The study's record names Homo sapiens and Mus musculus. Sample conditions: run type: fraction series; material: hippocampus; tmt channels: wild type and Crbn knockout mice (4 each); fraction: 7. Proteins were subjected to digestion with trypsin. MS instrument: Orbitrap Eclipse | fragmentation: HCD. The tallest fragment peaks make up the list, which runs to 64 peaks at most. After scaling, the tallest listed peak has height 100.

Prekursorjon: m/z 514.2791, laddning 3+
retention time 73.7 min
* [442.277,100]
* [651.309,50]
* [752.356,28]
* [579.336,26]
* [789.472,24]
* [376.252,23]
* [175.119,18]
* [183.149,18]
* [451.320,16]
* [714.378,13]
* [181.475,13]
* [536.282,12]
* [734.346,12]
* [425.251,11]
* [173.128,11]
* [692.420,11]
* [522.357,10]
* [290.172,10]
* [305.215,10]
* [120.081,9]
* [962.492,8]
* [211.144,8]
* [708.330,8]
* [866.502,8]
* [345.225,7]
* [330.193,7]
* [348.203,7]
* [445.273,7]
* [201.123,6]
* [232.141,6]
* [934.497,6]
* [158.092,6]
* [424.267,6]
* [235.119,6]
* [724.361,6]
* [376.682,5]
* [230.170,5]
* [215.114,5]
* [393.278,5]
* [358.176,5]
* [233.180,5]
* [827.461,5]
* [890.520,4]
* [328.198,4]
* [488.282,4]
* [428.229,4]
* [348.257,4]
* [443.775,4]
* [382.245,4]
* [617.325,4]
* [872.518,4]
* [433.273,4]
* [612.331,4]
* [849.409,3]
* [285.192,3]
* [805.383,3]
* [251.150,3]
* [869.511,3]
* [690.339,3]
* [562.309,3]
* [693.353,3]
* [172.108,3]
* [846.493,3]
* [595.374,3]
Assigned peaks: y1-NH3 at 158.092, y1 at 175.119, internal PL-CO at 183.149, internal PL at 211.144, y2-NH3 at 215.114, y2 at 232.141, internal HP at 235.119, internal LH at 251.150, y5²⁺ at 290.172, cleaved tag at 305.215, y3-NH3 at 328.198, y3 at 345.225, internal PLH at 348.203, a1 at 348.257, b1 at 376.252, y4-H2O at 424.267, y4-NH3 at 425.251, y4 at 442.277, b2 at 536.282, y5-NH3 at 562.309, y5 at 579.336, b3 at 651.309, y6 at 692.420, a4 at 724.361, b4-H2O at 734.346, b4 at 752.356, y7 at 789.472, b5 at 849.409, y8 at 890.520, a6 at 934.497, b6 at 962.492
Shortlist:
#1 (tmtpro)-AC(cam)DTPLHPLGR [firm, 99%]
Elemental formula: C60[13C]7H110N18[15N]2O19S | Monoisotopic mass: 1539.8152 Da | Precursor mass error: +0.2 ppm | Cleavages seen: 10 of 10 | Precursor neutral mass: 1539.815 Da